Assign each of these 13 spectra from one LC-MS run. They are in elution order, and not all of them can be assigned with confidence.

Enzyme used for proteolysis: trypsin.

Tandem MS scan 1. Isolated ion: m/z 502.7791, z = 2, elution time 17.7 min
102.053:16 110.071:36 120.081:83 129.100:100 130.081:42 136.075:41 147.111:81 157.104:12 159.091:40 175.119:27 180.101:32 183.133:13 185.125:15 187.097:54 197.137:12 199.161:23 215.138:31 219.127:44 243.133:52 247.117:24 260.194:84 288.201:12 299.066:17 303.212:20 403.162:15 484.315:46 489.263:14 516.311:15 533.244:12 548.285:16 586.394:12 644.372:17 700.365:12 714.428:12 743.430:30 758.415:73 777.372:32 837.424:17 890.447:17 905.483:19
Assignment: VFNQVEIR (confidence 99%)
Peaks accounted for: 175.12: y1, 288.20: y2, 516.31: y4, 644.37: y5, 758.42: y6, 905.48: y7, 120.08: immonium F

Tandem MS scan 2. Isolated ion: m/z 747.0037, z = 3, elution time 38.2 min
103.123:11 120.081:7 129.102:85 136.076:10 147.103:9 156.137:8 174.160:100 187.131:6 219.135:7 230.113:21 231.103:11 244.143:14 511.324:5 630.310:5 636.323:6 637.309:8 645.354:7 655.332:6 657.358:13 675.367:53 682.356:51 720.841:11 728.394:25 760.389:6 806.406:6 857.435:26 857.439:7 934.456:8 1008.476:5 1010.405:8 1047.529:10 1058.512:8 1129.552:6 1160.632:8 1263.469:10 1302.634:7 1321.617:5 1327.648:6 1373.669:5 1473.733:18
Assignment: LTADDYSDEVASNPDIDELR picked at isotope +1 (confidence 90%)
Peaks accounted for: 645.35: y5, 760.39: y6, 857.44: y7, 1058.51: y9, 1129.55: y10, 1010.41: b9, 136.08: immonium Y

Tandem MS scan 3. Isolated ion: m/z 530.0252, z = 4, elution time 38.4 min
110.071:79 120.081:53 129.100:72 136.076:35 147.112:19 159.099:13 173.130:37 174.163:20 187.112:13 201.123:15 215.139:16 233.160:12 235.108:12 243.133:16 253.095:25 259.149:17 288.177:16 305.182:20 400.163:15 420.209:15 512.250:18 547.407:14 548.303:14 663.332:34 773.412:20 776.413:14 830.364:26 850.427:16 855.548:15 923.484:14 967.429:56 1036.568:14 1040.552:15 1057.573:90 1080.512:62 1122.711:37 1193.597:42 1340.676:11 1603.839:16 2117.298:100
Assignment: HDFITTDHLLFIDKDTGK picked at isotope +1 (confidence 99%)
Peaks accounted for: 147.11: y1, 305.18: y3, 420.21: y4, 548.30: y5, 663.33: y6, 776.41: y7, 923.48: y8, 1036.57: y9, 1603.84: y14, 253.10: b2, 400.16: b3, 830.36: b7, 967.43: b8, 1080.51: b9, 1193.60: b10, 1340.68: b11, 215.14: internal-IT, 110.07: immonium H, 120.08: immonium F

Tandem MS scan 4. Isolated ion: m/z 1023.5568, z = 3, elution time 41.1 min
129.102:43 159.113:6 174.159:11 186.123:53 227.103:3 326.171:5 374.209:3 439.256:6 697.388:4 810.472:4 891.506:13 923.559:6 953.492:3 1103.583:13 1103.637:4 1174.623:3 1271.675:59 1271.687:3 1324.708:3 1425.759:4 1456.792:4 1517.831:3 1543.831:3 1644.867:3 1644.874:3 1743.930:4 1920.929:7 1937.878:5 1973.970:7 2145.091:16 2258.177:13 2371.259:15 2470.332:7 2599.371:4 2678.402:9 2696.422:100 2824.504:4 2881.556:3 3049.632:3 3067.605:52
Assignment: SVGKPEVLITANDVTSGKPAPDGYLLAAQR picked at isotope +1 (confidence 99%)
Peaks accounted for: 891.51: y8, 1103.58: y10, 1174.62: y11, 1271.68: y12, 1456.79: y14, 1543.83: y15, 1644.87: y16, 1743.93: y17, 2145.09: y21, 2258.18: y22, 2371.26: y23, 2470.33: y24, 2599.37: y25, 2696.42: y26, 2824.50: y27, 2881.56: y28, 697.39: b7, 810.47: b8, 923.56: b9, 1324.71: b13, 2678.40: y26-H2O, 159.11: a2, 186.12: internal-GK, 227.10: internal-PE, 326.17: internal-PEV, 439.26: internal-PEVL

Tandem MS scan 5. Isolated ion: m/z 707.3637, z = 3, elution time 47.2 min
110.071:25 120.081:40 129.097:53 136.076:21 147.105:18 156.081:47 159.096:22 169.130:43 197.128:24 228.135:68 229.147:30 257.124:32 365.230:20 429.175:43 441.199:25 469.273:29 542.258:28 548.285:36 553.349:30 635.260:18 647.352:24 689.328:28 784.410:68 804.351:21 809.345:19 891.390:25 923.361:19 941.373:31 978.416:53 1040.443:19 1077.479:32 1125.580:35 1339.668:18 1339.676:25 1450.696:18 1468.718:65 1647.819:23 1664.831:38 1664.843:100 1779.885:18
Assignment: AGVLDPVEDVNNIHVSQWK (confidence 99%)
Peaks accounted for: 548.29: y4, 647.35: y5, 784.41: y6, 1125.58: y9, 1339.68: y11, 1468.72: y12, 1664.84: y14, 228.14: b3, 1450.70: y12-H2O, 1647.82: y14-NH3, 441.20: internal-DPVE, 110.07: immonium H

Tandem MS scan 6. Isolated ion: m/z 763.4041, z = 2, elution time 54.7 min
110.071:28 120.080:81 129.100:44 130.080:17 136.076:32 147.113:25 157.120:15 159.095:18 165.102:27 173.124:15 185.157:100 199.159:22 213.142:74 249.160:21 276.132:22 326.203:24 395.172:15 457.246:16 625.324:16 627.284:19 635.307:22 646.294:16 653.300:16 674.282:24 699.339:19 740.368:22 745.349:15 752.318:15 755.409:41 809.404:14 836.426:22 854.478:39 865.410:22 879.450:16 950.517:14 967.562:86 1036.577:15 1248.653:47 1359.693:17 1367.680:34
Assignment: FQADLIHYFIEK picked at isotope +2 (confidence 35%)
Peaks accounted for: 147.11: y1, 836.43: y6, 276.13: b2, 1248.65: b10, 1359.69: b11-H2O, 110.07: immonium H, 120.08: immonium F, 136.08: immonium Y

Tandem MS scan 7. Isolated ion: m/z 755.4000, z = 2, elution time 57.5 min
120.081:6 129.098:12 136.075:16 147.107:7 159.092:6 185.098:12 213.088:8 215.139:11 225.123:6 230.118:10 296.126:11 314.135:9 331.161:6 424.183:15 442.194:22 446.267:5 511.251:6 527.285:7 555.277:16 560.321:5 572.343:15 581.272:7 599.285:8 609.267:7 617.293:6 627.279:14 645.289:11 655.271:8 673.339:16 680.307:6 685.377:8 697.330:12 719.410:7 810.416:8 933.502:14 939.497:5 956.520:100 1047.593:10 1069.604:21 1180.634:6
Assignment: ELGYIDVFPQSLK picked at isotope +1 (confidence 75%)
Peaks accounted for: 572.34: y5, 719.41: y6, 933.50: y8, 225.12: b2-H2O, 215.14: a2, 120.08: immonium F, 136.08: immonium Y

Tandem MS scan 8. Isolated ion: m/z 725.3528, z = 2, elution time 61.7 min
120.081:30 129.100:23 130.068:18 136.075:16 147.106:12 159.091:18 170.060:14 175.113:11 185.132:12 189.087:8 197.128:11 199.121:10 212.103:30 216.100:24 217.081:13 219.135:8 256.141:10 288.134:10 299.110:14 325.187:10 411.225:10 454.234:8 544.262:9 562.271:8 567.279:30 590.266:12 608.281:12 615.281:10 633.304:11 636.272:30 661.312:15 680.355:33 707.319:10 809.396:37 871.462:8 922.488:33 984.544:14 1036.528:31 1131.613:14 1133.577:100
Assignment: WEPNLELFMNR picked at isotope +1 (confidence 99%)
Peaks accounted for: 567.28: y4, 680.36: y5, 809.40: y6, 922.49: y7, 1036.53: y8, 1133.58: y9, 288.13: a2, 212.10: internal-PN, 325.19: internal-PNL, 454.23: internal-EPNL, 120.08: immonium F, 159.09: immonium W

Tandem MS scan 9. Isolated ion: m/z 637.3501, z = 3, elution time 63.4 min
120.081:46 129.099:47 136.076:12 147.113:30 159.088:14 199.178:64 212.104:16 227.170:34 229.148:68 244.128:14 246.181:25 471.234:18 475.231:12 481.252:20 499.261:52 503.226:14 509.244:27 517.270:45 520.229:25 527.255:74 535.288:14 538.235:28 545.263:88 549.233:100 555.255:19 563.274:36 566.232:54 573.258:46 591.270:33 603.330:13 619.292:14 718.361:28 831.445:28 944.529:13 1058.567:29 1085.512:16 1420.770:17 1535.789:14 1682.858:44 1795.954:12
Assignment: ILFDFSKNLIDDEIVK picked at isotope +1 (confidence 99%)
Peaks accounted for: 147.11: y1, 246.18: y2, 603.33: y5, 718.36: y6, 831.45: y7, 944.53: y8, 1058.57: y9, 1420.77: y12, 1535.79: y13, 1682.86: y14, 1795.95: y15, 199.18: a2, 120.08: immonium F

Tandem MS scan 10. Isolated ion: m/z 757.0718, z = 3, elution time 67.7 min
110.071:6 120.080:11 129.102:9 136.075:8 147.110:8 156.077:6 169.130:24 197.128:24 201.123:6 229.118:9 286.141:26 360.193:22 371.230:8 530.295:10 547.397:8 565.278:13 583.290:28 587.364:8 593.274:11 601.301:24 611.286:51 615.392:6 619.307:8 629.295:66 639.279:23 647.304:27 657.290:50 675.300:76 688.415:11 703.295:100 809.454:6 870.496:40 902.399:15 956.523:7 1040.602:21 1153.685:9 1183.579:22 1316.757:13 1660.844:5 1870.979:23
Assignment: LDGLPIINLHPALPGAFDGTTH (confidence 90%)
Peaks accounted for: 156.08: y1, 902.40: y9, 1183.58: y12, 1660.84: y16, 1870.98: y18, 229.12: b2, 286.14: b3, 870.50: b17^2, 956.52: b19^2, 583.29: y12-H2O^2, 201.12: a2, 688.42: internal-PIINLH, 110.07: immonium H, 120.08: immonium F

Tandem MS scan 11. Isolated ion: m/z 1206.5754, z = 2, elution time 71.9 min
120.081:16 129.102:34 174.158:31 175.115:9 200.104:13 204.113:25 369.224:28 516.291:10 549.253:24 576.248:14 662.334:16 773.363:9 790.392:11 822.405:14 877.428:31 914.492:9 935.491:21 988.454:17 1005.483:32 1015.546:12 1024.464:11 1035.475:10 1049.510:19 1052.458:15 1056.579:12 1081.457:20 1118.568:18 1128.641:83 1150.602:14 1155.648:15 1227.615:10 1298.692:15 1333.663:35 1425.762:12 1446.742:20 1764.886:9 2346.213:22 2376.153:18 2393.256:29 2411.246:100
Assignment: FDQNAAGNFLSQIQSQLSEEGK picked at isotope +1 (confidence 90%)
Peaks accounted for: 549.25: y5, 662.33: y6, 790.39: y7, 877.43: y8, 1005.48: y9, 1118.57: y10, 1333.66: y12, 1446.74: y13, 1764.89: y16, 576.25: b5, 129.10: y1-H2O, 773.36: y7-NH3, 988.45: y9-NH3, 200.10: internal-AAG, 120.08: immonium F

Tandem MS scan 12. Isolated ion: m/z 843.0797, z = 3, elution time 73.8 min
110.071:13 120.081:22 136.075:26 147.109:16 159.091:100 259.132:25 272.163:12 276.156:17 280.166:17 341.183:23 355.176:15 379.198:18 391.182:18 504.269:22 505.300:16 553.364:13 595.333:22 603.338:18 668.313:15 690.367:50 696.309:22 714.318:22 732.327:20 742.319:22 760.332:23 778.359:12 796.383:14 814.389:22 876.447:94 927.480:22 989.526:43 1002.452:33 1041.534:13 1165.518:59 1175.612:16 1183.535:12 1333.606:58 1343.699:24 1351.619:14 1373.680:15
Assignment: EPVALEDHEYPAWLWSVLDEK picked at isotope +1 (confidence 90%)
Peaks accounted for: 276.16: y2, 391.18: y3, 504.27: y4, 603.34: y5, 690.37: y6, 876.45: y7, 989.53: y8, 1175.61: y9, 1343.70: y11, 1183.54: b10, 1351.62: b12, 259.13: y2-NH3, 379.20: b4-H2O, 1002.45: b9-H2O, 1165.52: b10-H2O, 1333.61: b12-H2O, 355.18: internal-PAW, 110.07: immonium H, 136.08: immonium Y, 159.09: immonium W

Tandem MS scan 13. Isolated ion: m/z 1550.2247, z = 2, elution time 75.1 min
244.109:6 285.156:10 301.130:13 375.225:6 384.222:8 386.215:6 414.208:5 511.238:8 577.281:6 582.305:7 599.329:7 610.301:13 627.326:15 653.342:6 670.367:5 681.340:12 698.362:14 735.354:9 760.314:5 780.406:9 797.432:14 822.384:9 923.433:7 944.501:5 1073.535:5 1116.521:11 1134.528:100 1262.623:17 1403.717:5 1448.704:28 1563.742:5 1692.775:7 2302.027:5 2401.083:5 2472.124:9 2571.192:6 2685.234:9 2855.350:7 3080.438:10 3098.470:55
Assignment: GWGINVAVFEAFDEDWKPNTSGTSDVEK picked at isotope +1 (confidence 99%)
Peaks accounted for: 375.23: y3, 577.28: y5, 735.35: y7, 822.38: y8, 923.43: y9, 1134.53: y11, 1262.62: y12, 1448.70: y13, 1563.74: y14, 1692.78: y15, 2302.03: y20, 2401.08: y21, 2472.12: y22, 2571.19: y23, 2685.23: y24, 2855.35: y26, 244.11: b2, 301.13: b3, 627.33: b6, 698.36: b7, 797.43: b8, 944.50: b9, 1073.54: b10, 1116.52: y11-H2O, 610.30: b6-NH3, 681.34: b7-NH3, 780.41: b8-NH3, 599.33: a6, 670.37: a7, 285.16: internal-GIN, 384.22: internal-GINV